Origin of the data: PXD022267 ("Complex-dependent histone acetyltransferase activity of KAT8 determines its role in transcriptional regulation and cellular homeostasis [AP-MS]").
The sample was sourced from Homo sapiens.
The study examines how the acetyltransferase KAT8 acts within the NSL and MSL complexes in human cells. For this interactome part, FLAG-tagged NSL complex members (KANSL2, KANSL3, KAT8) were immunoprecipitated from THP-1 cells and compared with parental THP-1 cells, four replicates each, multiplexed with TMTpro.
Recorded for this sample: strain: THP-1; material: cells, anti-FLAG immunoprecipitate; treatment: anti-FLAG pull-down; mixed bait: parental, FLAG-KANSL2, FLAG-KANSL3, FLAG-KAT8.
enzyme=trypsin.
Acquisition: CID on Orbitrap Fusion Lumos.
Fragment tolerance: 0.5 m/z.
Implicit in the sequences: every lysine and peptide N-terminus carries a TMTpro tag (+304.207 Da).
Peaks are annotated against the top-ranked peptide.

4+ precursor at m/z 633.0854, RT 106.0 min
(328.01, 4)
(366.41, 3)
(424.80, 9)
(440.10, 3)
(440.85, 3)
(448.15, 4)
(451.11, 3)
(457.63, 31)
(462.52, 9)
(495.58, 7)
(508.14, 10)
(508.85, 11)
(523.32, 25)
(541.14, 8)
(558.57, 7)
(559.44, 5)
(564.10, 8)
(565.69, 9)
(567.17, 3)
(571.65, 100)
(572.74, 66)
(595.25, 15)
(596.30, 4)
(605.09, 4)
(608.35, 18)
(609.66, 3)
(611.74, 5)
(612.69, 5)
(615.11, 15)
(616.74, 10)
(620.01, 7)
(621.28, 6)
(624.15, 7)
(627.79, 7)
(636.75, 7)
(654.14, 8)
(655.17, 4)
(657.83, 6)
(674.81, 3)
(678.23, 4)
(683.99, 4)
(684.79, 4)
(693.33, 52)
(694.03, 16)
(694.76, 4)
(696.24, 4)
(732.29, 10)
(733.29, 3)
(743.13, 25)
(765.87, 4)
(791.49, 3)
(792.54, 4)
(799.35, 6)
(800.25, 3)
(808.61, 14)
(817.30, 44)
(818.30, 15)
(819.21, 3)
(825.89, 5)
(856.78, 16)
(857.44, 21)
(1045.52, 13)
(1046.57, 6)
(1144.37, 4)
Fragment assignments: y9^3 = 424.80; b5^2 = 457.63; y10^3 = 462.52; y2 = 508.14; y6^2 = 508.85; b6^2 = 523.32; b2 = 567.17; y13^3 = 571.65; y3 = 595.25; y3 iso1 = 596.30; y8^2 = 608.35; y9^2 = 636.75; b9^2 = 657.83; y10^2 or b10^2 = 693.33; y4 = 732.29; y4 iso1 = 733.29; y11^2 = 743.13; y12^2 = 808.61; b4 = 817.30; b4 iso1 = 818.30; b12^2 = 825.89; y13^2 = 857.44; b6 = 1045.52; b6 iso1 = 1046.57
Ranking:
- FDSYPMVLGAQHFHSGK [0.99]
Modified residues: only the fixed ones; Theoretical neutral mass: 2528.3131 Da; Matched intensity: 61%; Bonds covered: 12 of 16; From protein: E3 ubiquitin-protein ligase TRIM21 (TRIM21, P19474); Location: 325-341; Order taken from the database: F1-D2, S3-Y4, A10-Q11, G16-K17